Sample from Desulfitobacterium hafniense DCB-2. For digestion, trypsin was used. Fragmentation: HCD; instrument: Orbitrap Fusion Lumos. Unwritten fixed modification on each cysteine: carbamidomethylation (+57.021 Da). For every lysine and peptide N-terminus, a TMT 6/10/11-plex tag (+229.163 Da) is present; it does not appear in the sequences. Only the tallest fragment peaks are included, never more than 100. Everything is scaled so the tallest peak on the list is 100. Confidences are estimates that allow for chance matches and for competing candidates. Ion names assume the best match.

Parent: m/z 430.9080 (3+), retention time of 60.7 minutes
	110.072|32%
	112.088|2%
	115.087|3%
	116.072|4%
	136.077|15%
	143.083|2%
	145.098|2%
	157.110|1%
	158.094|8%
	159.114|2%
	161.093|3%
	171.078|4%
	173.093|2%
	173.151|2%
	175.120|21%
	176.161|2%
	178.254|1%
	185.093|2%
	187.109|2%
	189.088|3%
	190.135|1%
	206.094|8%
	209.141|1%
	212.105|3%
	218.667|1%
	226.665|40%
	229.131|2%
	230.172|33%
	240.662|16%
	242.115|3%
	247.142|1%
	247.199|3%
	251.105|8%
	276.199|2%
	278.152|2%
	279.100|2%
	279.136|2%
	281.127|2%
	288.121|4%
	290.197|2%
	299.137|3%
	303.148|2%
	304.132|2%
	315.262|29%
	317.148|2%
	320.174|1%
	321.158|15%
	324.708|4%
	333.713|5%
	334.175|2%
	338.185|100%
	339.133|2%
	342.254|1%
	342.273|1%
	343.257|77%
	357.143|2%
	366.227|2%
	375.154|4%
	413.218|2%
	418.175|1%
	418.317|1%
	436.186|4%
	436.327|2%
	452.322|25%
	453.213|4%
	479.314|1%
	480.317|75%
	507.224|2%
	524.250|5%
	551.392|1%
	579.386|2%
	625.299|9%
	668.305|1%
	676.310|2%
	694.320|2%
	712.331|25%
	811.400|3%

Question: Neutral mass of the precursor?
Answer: 1289.702 Da. Working: subtract the proton mass 1.00728 from the m/z, then multiply by 3.

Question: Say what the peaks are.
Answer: 175.120 y1 +R | 338.185 y2 +Y | 453.213 y3 +D | 524.250 y4 +A | 625.299 y5 +T | 712.331 y6 +S | 811.400 y7 +V | 343.257 b1 +L | 480.317 b2 +H | 240.662 b2(2+) | 579.386 b3 +V | 290.197 b3(2+) | 333.713 b4(2+) +S | 157.110 y1-H2O | 158.094 y1-NH3 | 320.174 y2-H2O | 321.158 y2-NH3 | 436.186 y3-NH3 | 507.224 y4-NH3 | 694.320 y6-H2O | 324.708 b4-H2O(2+) | 315.262 a1 | 452.322 a2 | 551.392 a3 | 145.098 int(TA-CO) | 159.114 int(VS-CO) | 161.093 int(ST-CO) | 171.078 int(ST-H2O) | 173.093 int(TA) | 187.109 int(VS) | 189.088 int(ST) | 251.105 int(DY-CO) | 279.100 int(DY) | 288.121 int(TAD) | 375.154 int(STAD) | 110.072 imm. H | 112.088 imm. R-NH3 | 136.077 imm. Y | 230.172 tag ion

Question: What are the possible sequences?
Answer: LHVSTADYR [99%]